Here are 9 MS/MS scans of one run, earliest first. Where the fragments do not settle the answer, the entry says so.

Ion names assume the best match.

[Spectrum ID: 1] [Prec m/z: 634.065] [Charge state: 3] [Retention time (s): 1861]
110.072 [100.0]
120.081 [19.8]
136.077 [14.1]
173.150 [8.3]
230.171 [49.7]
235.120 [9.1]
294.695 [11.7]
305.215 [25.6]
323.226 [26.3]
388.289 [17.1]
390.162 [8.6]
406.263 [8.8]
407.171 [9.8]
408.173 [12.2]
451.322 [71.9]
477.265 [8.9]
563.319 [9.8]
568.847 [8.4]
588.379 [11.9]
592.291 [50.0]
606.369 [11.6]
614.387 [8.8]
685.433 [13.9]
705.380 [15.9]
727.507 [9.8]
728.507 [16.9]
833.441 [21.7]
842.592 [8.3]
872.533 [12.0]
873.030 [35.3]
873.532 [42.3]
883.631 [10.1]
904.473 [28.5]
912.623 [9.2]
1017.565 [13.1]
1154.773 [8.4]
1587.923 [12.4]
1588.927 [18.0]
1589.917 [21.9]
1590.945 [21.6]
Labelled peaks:
305.215	whole tag
451.322	y1
477.265	b2
592.291	b3
705.380	b4
833.441	b5
883.631	y2
904.473	b6
1017.565	b7
Rank 1: [TMTpro]-GDDLQAIK[TMTpro]K[TMTpro]
Match confidence: very high, 99%

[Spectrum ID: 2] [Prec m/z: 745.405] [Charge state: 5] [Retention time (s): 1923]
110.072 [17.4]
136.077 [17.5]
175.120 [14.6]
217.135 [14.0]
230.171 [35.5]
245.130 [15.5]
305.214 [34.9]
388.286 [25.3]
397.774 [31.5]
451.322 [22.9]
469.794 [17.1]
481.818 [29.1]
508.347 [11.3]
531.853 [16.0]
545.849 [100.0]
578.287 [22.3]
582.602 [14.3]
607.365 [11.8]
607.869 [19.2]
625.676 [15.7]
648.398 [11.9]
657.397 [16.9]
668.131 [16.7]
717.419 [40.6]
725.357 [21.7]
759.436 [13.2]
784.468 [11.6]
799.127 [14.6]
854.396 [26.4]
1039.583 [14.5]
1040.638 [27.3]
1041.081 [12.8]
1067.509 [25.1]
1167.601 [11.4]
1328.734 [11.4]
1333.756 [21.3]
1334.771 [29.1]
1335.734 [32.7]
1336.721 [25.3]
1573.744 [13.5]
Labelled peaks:
110.072	imm. H
136.077	imm. Y
175.120	y1
217.135	internal PF-CO
245.130	internal PF
305.214	whole tag
397.774	b2++
481.818	b4++
545.849	b5++
578.287	y4
657.397	b8-H2O++
717.419	b13+++
725.357	y5
759.436	b10++
854.396	y6
1067.509	y8
1328.734	b17++
1573.744	y12
Rank 1: [TMTpro]-K[TMTpro]GPAQPGSADAEK[TMTpro]PFYVNVEFHHER
Match confidence: high, 90%

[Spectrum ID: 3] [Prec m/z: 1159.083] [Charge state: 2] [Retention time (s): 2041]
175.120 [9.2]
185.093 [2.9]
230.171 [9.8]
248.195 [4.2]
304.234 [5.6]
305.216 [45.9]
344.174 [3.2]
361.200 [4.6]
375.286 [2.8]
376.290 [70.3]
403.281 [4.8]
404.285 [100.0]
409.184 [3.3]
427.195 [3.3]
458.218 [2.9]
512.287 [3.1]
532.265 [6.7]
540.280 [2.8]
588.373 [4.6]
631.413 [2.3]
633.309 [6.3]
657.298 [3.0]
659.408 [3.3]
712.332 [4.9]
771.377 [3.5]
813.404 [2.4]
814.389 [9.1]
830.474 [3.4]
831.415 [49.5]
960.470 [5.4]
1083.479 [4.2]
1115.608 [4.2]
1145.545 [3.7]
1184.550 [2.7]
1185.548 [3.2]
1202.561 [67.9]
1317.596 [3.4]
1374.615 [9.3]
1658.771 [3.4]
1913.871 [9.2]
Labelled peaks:
175.120	y1
185.093	internal PS
305.216	whole tag
344.174	y2-NH3
361.200	y2
376.290	a1
404.285	b1
427.195	internal PSAGGG
458.218	y3-NH3
532.265	y4
588.373	b3
631.413	a4
633.309	y5
659.408	b4
813.404	y7-H2O
814.389	y7-NH3
830.474	b7
831.415	y7
960.470	y8
1115.608	b10
1145.545	y10
1184.550	y11-H2O
1185.548	y11-NH3
1202.561	y11
1317.596	y12
1374.615	y13
1658.771	y17
1913.871	y20
Rank 1: [TMTpro]-VPSAGGGIGDGGQEPTTGNWR
Match confidence: very high, 99%

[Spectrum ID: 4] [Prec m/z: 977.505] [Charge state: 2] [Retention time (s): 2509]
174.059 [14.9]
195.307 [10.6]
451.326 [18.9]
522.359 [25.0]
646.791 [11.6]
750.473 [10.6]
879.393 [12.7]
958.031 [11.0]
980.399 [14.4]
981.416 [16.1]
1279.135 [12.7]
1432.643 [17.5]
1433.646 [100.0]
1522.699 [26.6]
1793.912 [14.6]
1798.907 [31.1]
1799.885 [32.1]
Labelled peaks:
174.059	b1
451.326	y1
522.359	y2
750.473	y4
1432.643	b12
Rank 1: [Acetyl]-MEESGFREPVLDAK[TMTpro]
Match confidence: high, 90%

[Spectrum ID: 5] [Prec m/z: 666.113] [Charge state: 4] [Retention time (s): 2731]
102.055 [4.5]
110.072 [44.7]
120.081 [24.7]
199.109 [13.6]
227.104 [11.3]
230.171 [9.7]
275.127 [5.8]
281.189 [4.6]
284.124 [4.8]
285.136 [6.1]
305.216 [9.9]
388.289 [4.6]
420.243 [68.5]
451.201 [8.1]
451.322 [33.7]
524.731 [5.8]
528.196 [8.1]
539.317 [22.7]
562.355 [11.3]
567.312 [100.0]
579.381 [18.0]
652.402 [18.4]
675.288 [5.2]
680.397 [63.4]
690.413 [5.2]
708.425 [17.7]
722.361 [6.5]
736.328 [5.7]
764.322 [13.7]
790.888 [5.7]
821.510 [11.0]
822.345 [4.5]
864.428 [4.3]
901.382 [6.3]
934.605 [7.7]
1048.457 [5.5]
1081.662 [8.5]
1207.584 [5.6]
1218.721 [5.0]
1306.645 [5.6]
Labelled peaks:
102.055	imm. E
110.072	imm. H
120.081	imm. F
199.109	internal PE-CO
227.104	internal PE
275.127	internal HH
284.124	internal PEG
285.136	internal HF
305.216	whole tag
420.243	b1
451.322	y1
528.196	internal PEGED
539.317	a2
562.355	y2-NH3
567.312	b2
579.381	y2
652.402	a3
680.397	b3
690.413	y3-H2O
708.425	y3
722.361	b10++
790.888	b11++
821.510	y4
864.428	b12++
1081.662	y6
1207.584	b8
1218.721	y7
1306.645	b9
Rank 1: [TMTpro]-DFLPEGEDVHHFLLEQK[TMTpro]
Match confidence: very high, 99%

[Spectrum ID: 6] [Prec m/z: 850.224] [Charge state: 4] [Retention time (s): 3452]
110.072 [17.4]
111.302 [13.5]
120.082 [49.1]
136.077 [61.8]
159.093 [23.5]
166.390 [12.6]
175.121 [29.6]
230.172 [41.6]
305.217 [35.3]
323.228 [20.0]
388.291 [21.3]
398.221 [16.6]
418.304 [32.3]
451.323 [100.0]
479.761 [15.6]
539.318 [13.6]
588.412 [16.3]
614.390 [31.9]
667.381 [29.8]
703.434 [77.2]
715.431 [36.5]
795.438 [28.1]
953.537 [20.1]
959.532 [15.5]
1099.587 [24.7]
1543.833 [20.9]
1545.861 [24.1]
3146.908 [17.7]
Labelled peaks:
120.082	imm. F
136.077	imm. Y
305.217	whole tag
451.323	y1
539.318	b2
614.390	y2
667.381	b3
715.431	y3
795.438	b4
953.537	b11++
1099.587	b13++
Rank 1: [TMTpro]-FSQQYSTIVK[TMTpro]DYELQLMTYK[TMTpro]
Match confidence: high, 90%

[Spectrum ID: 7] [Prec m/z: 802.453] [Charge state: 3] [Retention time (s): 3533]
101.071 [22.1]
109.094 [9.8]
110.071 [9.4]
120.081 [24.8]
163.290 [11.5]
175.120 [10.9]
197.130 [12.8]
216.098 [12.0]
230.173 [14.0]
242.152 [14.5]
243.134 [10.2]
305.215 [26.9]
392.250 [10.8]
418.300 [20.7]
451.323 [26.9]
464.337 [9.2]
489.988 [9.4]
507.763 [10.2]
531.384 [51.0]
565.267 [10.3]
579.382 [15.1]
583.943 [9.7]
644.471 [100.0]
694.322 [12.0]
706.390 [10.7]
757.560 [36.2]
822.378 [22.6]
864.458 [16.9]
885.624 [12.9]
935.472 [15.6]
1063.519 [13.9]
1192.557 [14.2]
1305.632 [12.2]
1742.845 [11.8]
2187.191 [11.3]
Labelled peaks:
101.071	imm. Q
120.081	imm. F
175.120	y1
216.098	internal QS
242.152	internal LQ
243.134	internal LE
305.215	whole tag
418.300	b1
531.384	b2
565.267	y4
644.471	b3
694.322	y5
757.560	b4
822.378	y6
885.624	b5
935.472	y7
1063.519	y8
1192.557	y9
1305.632	y10
Rank 1: [TMTpro]-LLLLQSQLEQLQEENFR
Match confidence: very high, 99%

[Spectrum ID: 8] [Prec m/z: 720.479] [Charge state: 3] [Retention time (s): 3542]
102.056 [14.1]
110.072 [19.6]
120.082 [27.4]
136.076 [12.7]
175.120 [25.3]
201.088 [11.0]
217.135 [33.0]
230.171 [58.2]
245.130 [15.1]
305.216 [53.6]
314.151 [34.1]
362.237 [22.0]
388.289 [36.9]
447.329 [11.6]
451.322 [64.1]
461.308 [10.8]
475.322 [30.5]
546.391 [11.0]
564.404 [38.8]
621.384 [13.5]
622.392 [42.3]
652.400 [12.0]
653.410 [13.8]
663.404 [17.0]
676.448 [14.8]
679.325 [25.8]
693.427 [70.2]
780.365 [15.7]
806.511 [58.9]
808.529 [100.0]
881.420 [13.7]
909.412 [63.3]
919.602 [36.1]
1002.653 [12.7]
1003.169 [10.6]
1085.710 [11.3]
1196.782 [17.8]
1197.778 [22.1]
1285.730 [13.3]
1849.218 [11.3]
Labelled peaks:
120.082	imm. F
217.135	internal PF-CO
245.130	internal PF
305.216	whole tag
362.237	b1
447.329	a2
451.322	y1
475.322	b2
546.391	y2-H2O
564.404	y2
622.392	b3
676.448	b7++
693.427	b4
806.511	b5
808.529	y4
919.602	b6
Rank 1: [TMTpro]-GIFAIIK[TMTpro]PFLK[TMTpro]
Match confidence: very high, 99%

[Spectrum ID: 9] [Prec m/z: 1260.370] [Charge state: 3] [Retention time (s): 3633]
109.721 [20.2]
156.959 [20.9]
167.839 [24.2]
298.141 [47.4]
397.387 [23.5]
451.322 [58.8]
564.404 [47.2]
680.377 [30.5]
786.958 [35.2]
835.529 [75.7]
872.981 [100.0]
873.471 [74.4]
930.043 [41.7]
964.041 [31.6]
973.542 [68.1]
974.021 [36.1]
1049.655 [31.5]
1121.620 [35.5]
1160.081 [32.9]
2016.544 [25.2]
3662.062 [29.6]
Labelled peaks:
298.141	internal PAE
451.322	y1
564.404	y2
786.958	b10++
835.529	y5
872.981	b12++
964.041	b14-H2O++
1049.655	y7
1121.620	b17++
Rank 1: [TMTpro]-K[TMTpro]GGSGFSEITGDLSPAELMMLTIGDVIK[TMTpro]
Match confidence: low, 60%

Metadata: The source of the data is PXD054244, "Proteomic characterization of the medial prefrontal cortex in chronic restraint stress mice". The analysed material came from Mus musculus. Sample details: material: medial prefrontal cortex. Proteolysis was carried out with trypsin. Spectrometer: Orbitrap Fusion Lumos.